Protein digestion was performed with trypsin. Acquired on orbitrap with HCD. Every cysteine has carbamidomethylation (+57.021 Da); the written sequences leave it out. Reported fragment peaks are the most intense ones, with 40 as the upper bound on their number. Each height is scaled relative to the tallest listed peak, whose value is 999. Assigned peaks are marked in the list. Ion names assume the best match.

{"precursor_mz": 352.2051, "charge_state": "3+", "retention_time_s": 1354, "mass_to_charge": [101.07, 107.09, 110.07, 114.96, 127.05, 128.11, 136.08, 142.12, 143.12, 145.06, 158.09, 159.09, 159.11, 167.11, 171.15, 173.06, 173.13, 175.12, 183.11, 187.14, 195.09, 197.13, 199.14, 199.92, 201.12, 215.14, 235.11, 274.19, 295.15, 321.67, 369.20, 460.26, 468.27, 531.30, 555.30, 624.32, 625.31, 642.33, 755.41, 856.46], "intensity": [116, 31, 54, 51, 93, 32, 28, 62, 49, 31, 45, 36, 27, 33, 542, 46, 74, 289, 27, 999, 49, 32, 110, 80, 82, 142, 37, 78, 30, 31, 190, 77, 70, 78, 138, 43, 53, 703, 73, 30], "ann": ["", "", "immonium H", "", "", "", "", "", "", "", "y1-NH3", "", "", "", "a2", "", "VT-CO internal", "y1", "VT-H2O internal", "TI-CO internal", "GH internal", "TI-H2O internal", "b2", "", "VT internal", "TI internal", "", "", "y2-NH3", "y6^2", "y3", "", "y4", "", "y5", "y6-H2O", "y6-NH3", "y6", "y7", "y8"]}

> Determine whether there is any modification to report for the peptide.
The answer is no.

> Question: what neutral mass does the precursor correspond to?
By the relation M = (m/z − 1.00728) × 3, M is 1053.593 Da.

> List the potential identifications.
VVTISSVGHR
Estimated probability: 0.99

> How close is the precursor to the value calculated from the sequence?
We calculate m/z 352.2050, so the error is +0.4 ppm.

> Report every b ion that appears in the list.
b2.

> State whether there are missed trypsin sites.
No site was missed.

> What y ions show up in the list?
y1, y3, y4, y5, y6, y7 and y8.